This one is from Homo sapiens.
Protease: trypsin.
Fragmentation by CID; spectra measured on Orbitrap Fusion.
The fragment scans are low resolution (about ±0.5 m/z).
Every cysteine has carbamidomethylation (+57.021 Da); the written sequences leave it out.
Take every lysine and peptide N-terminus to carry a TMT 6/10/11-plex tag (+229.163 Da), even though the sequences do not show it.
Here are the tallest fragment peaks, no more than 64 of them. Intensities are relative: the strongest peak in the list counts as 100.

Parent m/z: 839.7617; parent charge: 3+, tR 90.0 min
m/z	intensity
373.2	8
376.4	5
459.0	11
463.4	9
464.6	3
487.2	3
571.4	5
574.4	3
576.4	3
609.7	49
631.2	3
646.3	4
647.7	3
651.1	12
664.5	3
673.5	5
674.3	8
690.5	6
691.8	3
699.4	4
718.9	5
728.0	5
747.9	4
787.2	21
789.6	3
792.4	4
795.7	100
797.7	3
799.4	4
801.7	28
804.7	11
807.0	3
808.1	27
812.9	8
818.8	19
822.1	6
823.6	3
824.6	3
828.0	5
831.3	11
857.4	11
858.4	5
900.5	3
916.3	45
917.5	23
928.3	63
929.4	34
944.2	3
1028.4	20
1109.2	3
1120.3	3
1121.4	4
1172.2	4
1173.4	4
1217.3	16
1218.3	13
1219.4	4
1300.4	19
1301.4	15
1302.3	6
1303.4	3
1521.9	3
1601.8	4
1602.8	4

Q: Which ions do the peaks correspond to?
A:
y2 463.4
y6 916.3
y8 1120.3
y9 1217.3
y9(2+) 609.7
y12(2+) 795.7
y13(2+) 831.3
y15(2+) 944.2
b3 487.2
b5 631.2
b7 857.4
b8 928.3
b10 1172.2
b11 1300.4
b11(2+) 651.1
b12(2+) 699.4
b14 1601.8
b14(2+) 801.7
b18(2+) 1028.4
a3 or y6(2+) 459.0
y2 isotope 464.6
b7 isotope 858.4
y6 isotope 917.5
b8 isotope 929.4
b10 isotope 1173.4
y9 isotope 1218.3
b11 isotope 1301.4
b14 isotope 1602.8

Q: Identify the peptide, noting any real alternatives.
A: DAASGPEAPM(+15.99)QPGFPENLSK (prob. 99%)

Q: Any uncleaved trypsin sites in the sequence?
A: The peptide contains none.